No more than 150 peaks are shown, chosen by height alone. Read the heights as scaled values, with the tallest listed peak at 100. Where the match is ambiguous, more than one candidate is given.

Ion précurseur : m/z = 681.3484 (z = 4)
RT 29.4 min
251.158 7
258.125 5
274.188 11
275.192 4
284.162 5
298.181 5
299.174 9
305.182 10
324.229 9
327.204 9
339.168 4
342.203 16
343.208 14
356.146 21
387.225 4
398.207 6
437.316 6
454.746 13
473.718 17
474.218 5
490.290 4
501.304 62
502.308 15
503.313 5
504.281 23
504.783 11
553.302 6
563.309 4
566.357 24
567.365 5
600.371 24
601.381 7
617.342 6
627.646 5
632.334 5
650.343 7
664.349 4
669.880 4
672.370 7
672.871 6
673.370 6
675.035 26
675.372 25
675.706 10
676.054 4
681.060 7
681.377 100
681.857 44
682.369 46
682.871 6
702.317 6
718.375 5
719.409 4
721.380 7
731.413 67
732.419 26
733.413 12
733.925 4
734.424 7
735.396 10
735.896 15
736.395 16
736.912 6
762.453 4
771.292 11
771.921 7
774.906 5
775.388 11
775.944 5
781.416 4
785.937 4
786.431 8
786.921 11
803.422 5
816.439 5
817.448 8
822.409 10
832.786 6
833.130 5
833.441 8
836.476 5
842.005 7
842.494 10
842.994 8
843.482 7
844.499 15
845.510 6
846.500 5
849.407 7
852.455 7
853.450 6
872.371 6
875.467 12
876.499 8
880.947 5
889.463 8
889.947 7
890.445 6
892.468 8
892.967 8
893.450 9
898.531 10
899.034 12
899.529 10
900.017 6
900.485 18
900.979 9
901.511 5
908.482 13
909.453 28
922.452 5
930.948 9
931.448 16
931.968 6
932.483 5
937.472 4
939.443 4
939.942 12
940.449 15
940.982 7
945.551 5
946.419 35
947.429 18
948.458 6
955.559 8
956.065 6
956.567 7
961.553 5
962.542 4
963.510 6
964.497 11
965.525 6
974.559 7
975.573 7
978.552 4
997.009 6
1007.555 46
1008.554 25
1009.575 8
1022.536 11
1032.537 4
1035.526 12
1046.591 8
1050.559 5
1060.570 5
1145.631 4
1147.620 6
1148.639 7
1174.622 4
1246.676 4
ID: KDLATHELVPEEWGGDTIMVPVSAK [90%]
Mods: none; Calculated mass: 2721.3684 Da; Error: -1.4 ppm; Bonds covered: 11 of 24; Protein match: Translation initiation factor IF-2 (infB, Q1DAM6); Order not fixed by the main ion series: K1-E7, P10-W13, P21-V22, S23-K25
Ion assignments:
  305.182 y3
  501.304 y5
  251.158 y5²⁺
  600.371 y6
  731.413 y7
  844.499 y8
  945.551 y9
  1060.570 y10
  1174.622 y12
  964.497 y18²⁺
  398.207 b7²⁺
  908.482 b8
  454.746 b8²⁺
  1007.555 b9
  504.281 b9²⁺
  939.942 b17²⁺
  387.225 y4-NH3
  849.407 y16-H2O²⁺
  930.948 b17-H2O²⁺
  931.448 b17-NH3²⁺
  284.162 internal PVS
  342.203 internal ELV
  356.146 internal PEE
  502.308 y5+i
  503.313 y5+2i
  504.783 b9²⁺+i
  732.419 y7+i
  845.510 y8+i
  940.449 b17²⁺+i
  1008.554 b9+i

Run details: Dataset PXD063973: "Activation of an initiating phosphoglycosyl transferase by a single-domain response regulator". Species of origin: Myxococcus xanthus DK 1622. Sample details: strain: DK1622 background; material: cells. Enzyme: trypsin. Note that the data were acquired on Orbitrap Exploris 480 with HCD fragmentation.